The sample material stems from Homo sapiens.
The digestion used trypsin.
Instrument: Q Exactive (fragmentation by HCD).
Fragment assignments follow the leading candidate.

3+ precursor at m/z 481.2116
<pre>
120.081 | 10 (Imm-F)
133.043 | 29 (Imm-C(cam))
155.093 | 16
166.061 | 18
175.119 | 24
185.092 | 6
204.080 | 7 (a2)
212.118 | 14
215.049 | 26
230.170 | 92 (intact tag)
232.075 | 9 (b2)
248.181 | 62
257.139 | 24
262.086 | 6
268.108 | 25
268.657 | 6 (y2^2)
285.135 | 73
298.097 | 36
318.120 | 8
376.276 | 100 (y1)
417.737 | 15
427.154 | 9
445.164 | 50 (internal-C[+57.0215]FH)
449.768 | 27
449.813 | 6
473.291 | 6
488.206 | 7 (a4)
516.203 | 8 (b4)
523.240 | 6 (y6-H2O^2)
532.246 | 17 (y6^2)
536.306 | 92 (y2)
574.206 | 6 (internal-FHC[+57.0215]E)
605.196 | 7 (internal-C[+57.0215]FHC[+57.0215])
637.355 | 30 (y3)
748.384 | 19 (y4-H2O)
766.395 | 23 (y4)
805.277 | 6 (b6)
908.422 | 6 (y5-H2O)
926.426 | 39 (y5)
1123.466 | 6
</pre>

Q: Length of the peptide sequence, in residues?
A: Peptide length = 9 residues.

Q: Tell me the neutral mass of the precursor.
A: A neutral mass of 1440.613 Da follows from (m/z − 1.00728) × 3.

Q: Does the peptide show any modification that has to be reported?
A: Yes, namely carbamidomethylation on C2, carbamidomethylation on C5, carbamidomethylation on C8 and a TMT 6/10/11-plex tag on K9.

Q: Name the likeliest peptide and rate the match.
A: AC[+57.0215]FHC[+57.0215]ETC[+57.0215]K[+229.1629] (secure)

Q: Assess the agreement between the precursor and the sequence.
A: Since the calculated m/z is 481.2123, the error works out to -1.5 ppm.

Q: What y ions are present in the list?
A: y1, y2, y3, y4, y5 and y6.

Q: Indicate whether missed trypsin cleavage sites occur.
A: Count: 0.